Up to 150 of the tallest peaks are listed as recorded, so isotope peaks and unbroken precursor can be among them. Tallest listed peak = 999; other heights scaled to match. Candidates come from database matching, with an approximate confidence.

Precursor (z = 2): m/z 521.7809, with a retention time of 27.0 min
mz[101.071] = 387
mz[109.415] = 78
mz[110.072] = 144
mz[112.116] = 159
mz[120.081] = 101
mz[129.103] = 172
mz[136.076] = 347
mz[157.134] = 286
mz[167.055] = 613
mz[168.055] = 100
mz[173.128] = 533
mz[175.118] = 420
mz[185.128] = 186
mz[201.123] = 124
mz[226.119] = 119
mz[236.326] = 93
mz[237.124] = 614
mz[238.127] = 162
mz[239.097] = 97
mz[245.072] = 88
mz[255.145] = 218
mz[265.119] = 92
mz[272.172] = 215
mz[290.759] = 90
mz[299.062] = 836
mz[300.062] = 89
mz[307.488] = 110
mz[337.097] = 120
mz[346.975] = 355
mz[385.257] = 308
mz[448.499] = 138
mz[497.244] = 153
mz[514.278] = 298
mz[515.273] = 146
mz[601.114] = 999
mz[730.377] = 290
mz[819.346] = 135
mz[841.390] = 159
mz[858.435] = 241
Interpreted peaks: y1 +R = 175.118, y2 +P = 272.172, y3 +I = 385.257, y6 +TED = 730.377, y7 +Q = 858.435, b2 +LA = 185.128, y2-NH3 = 255.145, a2 = 157.134, Q immonium = 101.071
Proposed sequence: LAQTEDIPR 99%
Elemental formula: C44H75N13O16
Error: +1.7 ppm
Intensity explained: 26%
Backbone bonds with an ion: 5 of 8
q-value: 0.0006
Order not shown by the fragments: L1-A2, T4-D6

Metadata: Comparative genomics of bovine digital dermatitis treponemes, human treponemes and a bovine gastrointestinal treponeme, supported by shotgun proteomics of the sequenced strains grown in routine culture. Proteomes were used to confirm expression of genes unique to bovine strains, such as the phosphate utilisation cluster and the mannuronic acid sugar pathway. The sample: organism: Treponema pedis; material: cell pellet. Digestion protease: trypsin. The measurements were made on Q Exactive.